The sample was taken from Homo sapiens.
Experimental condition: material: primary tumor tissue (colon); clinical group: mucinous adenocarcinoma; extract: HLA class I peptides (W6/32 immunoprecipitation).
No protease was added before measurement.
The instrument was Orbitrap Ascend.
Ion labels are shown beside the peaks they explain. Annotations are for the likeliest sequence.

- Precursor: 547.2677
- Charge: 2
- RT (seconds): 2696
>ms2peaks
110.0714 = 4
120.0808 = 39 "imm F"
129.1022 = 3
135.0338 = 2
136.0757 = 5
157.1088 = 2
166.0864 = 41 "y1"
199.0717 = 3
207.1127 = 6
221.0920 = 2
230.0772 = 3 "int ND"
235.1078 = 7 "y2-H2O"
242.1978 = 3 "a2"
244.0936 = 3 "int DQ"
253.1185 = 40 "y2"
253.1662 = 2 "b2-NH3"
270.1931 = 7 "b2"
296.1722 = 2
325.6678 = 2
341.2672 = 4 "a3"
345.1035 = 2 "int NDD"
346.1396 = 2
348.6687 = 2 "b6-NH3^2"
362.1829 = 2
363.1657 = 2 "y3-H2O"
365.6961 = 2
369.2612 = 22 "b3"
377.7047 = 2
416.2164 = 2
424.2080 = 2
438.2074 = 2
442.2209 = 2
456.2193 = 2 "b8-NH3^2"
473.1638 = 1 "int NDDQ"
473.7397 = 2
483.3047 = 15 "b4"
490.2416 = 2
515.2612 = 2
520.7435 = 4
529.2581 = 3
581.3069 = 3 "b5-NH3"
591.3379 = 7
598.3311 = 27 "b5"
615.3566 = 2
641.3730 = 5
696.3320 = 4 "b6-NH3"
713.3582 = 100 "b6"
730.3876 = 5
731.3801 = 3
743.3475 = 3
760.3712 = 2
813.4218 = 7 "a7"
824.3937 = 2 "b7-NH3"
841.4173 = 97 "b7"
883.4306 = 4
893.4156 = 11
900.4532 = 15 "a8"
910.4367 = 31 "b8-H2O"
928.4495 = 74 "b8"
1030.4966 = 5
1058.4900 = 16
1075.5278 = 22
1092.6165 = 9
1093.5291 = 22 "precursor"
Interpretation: RIVNDDQSF [99%]
Modifications: none
Molecular formula: C46H72N14O17
Error: +0.8 ppm
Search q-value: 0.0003
Precursor neutral mass: 1092.521 Da